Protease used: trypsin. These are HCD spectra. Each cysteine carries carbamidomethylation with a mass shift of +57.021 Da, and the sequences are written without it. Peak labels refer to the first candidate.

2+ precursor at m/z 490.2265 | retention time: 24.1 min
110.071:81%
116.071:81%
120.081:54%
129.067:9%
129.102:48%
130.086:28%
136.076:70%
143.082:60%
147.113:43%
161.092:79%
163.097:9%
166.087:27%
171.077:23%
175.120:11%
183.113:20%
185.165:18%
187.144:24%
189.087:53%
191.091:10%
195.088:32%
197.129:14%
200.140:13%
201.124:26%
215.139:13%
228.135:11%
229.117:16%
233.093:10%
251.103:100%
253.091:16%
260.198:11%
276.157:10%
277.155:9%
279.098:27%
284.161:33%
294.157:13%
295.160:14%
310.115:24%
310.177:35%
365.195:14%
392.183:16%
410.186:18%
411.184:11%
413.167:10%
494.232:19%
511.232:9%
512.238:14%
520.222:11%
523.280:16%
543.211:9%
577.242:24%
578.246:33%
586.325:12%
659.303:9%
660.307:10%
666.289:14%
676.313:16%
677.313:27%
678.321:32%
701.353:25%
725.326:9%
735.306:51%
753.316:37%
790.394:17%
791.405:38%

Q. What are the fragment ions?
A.
| m/z | ion |
|---|---|
| 147.113 | y(1) |
| 310.177 | y(2) |
| 586.325 | y(4) |
| 701.353 | y(5) |
| 279.098 | b(2) |
| 129.102 | y(1)-18 |
| 130.086 | y(1)-17 |
| 251.103 | a(2) |
| 392.183 | int(DYL) |
| 136.076 | imm Y |

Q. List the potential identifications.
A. DYDYLYK
Confidence: 0.95
Other candidates: nothing close